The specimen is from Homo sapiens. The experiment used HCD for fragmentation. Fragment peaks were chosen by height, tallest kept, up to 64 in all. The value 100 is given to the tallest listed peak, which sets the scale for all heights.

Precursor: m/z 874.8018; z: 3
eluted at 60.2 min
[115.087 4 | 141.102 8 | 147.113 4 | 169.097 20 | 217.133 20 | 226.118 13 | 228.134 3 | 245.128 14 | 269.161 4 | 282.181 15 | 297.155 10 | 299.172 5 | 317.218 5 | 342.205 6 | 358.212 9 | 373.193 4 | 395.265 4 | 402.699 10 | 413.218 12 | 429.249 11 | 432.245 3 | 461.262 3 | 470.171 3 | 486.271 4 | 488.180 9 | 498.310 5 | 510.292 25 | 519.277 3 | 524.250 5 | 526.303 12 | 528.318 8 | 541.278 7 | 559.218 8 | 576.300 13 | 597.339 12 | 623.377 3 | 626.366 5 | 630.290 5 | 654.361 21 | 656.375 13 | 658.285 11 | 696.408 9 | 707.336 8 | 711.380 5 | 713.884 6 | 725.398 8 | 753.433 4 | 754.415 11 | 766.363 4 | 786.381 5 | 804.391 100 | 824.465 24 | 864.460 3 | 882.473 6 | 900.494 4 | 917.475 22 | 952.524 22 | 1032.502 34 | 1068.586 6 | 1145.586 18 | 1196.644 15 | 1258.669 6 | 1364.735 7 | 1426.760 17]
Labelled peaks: 141.10 [internal AP-CO] | 147.11 [y1] | 169.10 [internal AP] | 217.13 [internal PF-CO] | 226.12 [b3] | 228.13 [internal VQ] | 245.13 [internal PF] | 269.16 [a4] | 282.18 [internal PAL] | 297.16 [b4] | 299.17 [internal AVQ] | 317.22 [y3] | 342.21 [internal LLD] | 358.21 [internal PFI] | 395.27 [internal PALL] | 402.70 [y8 2+] | 413.22 [internal PAPF] | 429.25 [internal APFI] | 432.25 [y4] | 488.18 [internal PMGSD] | 510.29 [internal PALLD] | 519.28 [y5] | 526.30 [internal PAPFI] | 528.32 [internal PFIAV] | 541.28 [b6] | 559.22 [internal PMGSDA] | 576.30 [y6] | 597.34 [internal PAPFIA] | 623.38 [internal PALLDL] | 626.37 [a7] | 654.36 [b7] | 656.38 [internal PFIAVQ] | 707.34 [y7] | 713.88 [y14 2+] | 725.40 [b8] | 786.38 [y8-H2O] | 804.39 [y8] | 824.47 [b9] | 917.48 [y9] | 952.52 [b10] | 1032.50 [y10] | 1145.59 [y11] | 1196.64 [b12] | 1258.67 [y12] | 1364.74 [b14] | 1426.76 [y14]
Peptide candidates:
1) GAPAPFIAVQPFPALLDLPMGSDAVK - high
Modified residues: none
Formula: C123H192N28O33S
Monoisotopic mass: 2621.3927 Da
Mass error: -3.5 ppm
Bonds covered: 19 of 25
Protein match: RCC1 domain-containing protein 1 (RCCD1, A6NED2)
Protein's organism: Homo sapiens
Neutral mass: 2621.384 Da
Order not shown by the fragments: G1-P3, P5-F6, P11-F12, P13-A14, A24-V25